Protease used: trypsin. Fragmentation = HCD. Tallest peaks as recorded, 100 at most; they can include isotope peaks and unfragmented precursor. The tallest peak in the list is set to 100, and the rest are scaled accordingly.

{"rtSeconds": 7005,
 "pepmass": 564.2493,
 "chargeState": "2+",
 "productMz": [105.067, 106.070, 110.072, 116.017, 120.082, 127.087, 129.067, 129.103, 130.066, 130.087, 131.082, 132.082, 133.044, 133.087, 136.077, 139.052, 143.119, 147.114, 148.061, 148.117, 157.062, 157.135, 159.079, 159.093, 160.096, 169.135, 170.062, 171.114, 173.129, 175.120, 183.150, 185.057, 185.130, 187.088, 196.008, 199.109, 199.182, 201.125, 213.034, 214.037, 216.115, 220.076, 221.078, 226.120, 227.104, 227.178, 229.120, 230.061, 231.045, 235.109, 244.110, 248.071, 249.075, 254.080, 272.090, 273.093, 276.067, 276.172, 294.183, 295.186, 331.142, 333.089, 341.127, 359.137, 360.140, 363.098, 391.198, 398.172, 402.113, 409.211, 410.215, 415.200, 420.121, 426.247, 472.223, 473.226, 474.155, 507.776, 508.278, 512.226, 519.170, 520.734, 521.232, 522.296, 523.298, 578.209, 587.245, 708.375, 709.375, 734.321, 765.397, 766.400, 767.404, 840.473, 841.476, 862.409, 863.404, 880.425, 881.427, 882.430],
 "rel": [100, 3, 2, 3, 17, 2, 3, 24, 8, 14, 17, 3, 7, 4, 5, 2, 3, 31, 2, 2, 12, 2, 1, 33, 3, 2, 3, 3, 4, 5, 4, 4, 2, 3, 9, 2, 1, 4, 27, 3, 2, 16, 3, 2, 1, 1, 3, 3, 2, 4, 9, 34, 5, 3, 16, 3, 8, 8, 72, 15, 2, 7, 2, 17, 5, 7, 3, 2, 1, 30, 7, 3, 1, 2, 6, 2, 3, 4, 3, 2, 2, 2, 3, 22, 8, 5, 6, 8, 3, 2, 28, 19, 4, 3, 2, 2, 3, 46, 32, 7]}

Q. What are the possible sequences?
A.
1. SC(cam)DGWLN(deam)FK (prob. 99%)

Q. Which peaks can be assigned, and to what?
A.
- 294.183: y2
- 880.425: y7
- 248.071: b2
- 159.093: imm W
- 881.427: y7+i
- 147.114: y1
- 409.211: y3
- 765.397: y6
- 129.103: y1-H2O
- 522.296: y4
- 766.400: y6+i
- 120.082: imm F
- 359.137: int. DGW
- 220.076: a2
- 295.186: y2+i
- 130.087: y1-NH3
- 244.110: int. GW
- 276.067: int. C(cam)D
- 708.375: y5
- 276.172: y2-H2O
- 523.298: y4+i
- 133.044: imm C(cam)
- 363.098: b3
- 882.430: y7+2i
- 410.215: y3+i
- 333.089: int. C(cam)DG
- 472.223: int. DGWL
- 249.075: b2+i
- 360.140: int. DGW+i
- 201.125: int. LN(deam)-CO
- 767.404: y6+2i
- 709.375: y5+i
- 230.061: b2-H2O
- 415.200: int. WLN(deam)
- 521.232: y8²⁺+i
- 391.198: y3-H2O
- 863.404: y7-NH3
- 160.096: imm W+i
- 221.078: a2+i
- 229.120: int. LN(deam)
- 862.409: y7-H2O
- 520.734: y8²⁺
- 473.226: int. DGWL+i
- 148.117: y1+i
- 216.115: int. GW-CO
- 519.170: int. C(cam)DGW
- 420.121: b4
- 402.113: b4-H2O

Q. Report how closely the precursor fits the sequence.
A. With a calculated m/z of 564.2449, the error comes to +7.7 ppm.